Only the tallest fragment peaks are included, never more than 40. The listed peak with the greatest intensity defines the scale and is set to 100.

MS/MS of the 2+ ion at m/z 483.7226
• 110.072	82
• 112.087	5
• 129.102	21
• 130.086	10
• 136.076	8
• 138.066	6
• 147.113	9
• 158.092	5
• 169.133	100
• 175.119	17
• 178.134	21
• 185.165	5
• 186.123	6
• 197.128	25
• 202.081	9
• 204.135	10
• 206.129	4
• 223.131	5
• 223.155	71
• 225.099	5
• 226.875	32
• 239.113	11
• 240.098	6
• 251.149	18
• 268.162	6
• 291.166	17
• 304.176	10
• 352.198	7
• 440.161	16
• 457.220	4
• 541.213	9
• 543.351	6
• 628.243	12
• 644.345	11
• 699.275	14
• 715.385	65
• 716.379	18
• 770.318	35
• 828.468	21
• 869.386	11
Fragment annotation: 129.102 y1-18 | 130.086 y1-17 | 147.113 y1 | 169.133 a2 | 186.123 y2-18 | 197.128 b2 | 204.135 y2 | 268.162 b3 | 291.166 y3 | 440.161 y4 | 541.213 y5 | 628.243 y6 | 699.275 y7 | 770.318 y8 | 869.386 y9
Putative peptide: PVAASTC[+45.9877]SGK (prob. 99%)
Theoretical neutral mass: 965.4310 Da
Bond coverage: 9 of 9
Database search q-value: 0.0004
Protein's organism: Homo sapiens
Stretches of unproven order: none

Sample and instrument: The sample under study is from Homo sapiens. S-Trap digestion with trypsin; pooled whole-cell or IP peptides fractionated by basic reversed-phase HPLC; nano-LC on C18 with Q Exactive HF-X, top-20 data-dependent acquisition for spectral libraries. Sample conditions: strain: HEK293T; material: whole-cell lysate; extract: none (whole-cell digest); pool: Control-PEROXO and HA-PEROXO cells combined, high pH fractionated. Protein digestion was performed with trypsin. These spectra were measured on Q Exactive HF-X.